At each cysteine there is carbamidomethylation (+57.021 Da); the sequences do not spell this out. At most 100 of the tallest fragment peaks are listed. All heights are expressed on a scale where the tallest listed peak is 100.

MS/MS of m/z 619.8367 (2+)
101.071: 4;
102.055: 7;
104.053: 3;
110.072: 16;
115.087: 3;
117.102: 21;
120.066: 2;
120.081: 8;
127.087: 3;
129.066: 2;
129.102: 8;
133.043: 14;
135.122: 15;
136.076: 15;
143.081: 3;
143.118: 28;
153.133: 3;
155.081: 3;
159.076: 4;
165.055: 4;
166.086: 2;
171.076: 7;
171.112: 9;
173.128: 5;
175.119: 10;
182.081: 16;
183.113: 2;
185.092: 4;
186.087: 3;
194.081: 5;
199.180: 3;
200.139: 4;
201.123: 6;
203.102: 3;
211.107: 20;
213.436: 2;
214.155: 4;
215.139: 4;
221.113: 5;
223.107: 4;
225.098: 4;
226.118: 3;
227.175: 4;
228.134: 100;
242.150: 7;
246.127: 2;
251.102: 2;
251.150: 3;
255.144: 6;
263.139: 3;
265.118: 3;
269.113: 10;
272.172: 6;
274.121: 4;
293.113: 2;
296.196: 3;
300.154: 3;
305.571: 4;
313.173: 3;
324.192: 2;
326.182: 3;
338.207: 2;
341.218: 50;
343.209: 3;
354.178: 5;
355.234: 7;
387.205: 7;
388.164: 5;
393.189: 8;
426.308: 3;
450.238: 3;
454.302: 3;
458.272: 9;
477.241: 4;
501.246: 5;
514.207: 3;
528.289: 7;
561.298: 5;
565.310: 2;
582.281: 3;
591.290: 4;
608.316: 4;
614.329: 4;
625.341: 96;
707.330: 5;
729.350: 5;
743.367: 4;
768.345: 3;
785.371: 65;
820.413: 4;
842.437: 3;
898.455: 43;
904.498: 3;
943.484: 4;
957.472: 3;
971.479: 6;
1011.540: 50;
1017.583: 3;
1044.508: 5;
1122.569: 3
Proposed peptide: VQLLCPGGAAPR (0.99)
Modified residues: only the fixed ones
Elemental formula: C53H91N17O15S
Theoretical neutral mass: 1237.6601 Da
Explained intensity: 63%
Cleavages seen: 8 of 11
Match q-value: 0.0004
Protein match: Sclerostin (Sost, Q99P68)
Location: 142-153
Organism: Mus musculus
Neutral mass: 1237.659 Da
Residues whose order the peaks leave open: V1-Q2, G7-A9
Fragment annotation:
101.07 → imm(Q)
115.09 → internal AA-CO
127.09 → internal PG-CO
129.07 → internal GA
133.04 → imm(C(cam))
143.08 → internal AA
155.08 → internal PG
175.12 → y1
186.09 → internal GGA
199.18 → internal LL-CO
200.14 → a2
211.11 → b2-NH3
214.16 → internal QL-CO
227.18 → internal LL
228.13 → b2
242.15 → internal QL
246.13 → internal LC-CO
255.14 → y2-NH3
272.17 → y2
274.12 → internal LC
313.17 → y7++
324.19 → b3-NH3
326.18 → y3-NH3
341.22 → b3
343.21 → y3
354.18 → internal PGGAA
355.23 → internal QLL
387.21 → internal LLC
393.19 → y8++
426.31 → a4
454.30 → b4
528.29 → y6
608.32 → y7-NH3
614.33 → b5
625.34 → y7
768.35 → y8-NH3
785.37 → y8
898.46 → y9
1011.54 → y10
1122.57 → y11-NH3

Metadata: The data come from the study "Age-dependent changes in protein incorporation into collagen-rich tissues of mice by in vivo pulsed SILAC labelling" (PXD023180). Material from Mus musculus was analysed. The sample: treatment: pulsed SILAC heavy lysine diet. Enzyme: trypsin. Ion dissociation was performed by HCD.